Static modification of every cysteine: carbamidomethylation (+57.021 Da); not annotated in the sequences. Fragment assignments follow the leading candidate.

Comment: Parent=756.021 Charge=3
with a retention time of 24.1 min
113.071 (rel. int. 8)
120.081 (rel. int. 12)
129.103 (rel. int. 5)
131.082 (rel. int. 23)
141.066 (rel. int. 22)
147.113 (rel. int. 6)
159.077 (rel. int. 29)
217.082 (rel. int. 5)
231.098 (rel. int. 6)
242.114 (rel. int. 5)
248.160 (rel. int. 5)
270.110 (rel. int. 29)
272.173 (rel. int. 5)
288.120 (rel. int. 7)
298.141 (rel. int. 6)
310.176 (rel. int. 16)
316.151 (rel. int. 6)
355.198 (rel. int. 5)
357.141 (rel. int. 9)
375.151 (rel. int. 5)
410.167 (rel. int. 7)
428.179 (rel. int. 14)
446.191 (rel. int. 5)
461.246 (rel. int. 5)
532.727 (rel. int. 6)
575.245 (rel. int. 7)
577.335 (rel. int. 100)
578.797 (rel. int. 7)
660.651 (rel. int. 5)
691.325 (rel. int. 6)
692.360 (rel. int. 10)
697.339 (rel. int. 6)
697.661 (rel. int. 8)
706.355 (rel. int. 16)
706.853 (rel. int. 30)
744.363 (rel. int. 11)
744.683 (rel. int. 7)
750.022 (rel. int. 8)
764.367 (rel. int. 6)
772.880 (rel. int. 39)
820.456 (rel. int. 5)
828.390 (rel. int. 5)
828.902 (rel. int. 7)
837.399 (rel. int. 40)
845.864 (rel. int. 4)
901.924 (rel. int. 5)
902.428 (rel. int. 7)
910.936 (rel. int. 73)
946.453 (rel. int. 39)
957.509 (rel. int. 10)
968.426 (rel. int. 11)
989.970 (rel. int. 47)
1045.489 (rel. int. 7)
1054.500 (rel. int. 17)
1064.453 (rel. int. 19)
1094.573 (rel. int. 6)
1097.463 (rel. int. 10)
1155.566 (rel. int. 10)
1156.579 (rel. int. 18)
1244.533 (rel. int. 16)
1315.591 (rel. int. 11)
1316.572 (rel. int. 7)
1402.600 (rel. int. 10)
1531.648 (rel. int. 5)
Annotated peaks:
* 147.113 = y1
* 310.176 = y2
* 577.335 = y5
* 692.360 = y6
* 820.456 = y7
* 957.509 = y8
* 1094.573 = y9
* 744.363 = y12++
* 772.880 = y13++
* 837.399 = y14++
* 910.936 = y15++
* 946.453 = y16++
* 989.970 = y17++
* 1054.500 = y18++
* 159.077 = b2
* 288.120 = b3
* 375.151 = b4
* 446.191 = b5
* 129.103 = y1-H2O
* 764.367 = y13-NH3++
* 828.390 = y14-H2O++
* 901.924 = y15-H2O++
* 902.428 = y15-NH3++
* 1045.489 = y18-H2O++
* 141.066 = b2-H2O
* 270.110 = b3-H2O
* 357.141 = b4-H2O
* 428.179 = b5-H2O
* 575.245 = b6-H2O
* 131.082 = a2
* 750.022 = precursor-H2O+++
* 217.082 = int. ES
* 231.098 = int. TE
* 120.081 = imm. F
Candidates:
1. GTESAFEGEYTHHKDPGIYK (confidence 99%)
Theoretical neutral mass: 2265.0338 Da | Bond coverage: 14 of 19 | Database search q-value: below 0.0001 | Taxon: Mus musculus | Observed mass: 2265.041 Da

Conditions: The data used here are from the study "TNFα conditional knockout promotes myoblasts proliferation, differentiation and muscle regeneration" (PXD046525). Species sampled: Mus musculus. Sample details: material: primary myoblasts; genotype: floxed control (Tnf flox); time: 2 days differentiation; extract: cytoplasmic protein fraction. Cleaved with trypsin. The peptide ions were fragmented by HCD; the mass spectrometer was Orbitrap Exploris 480.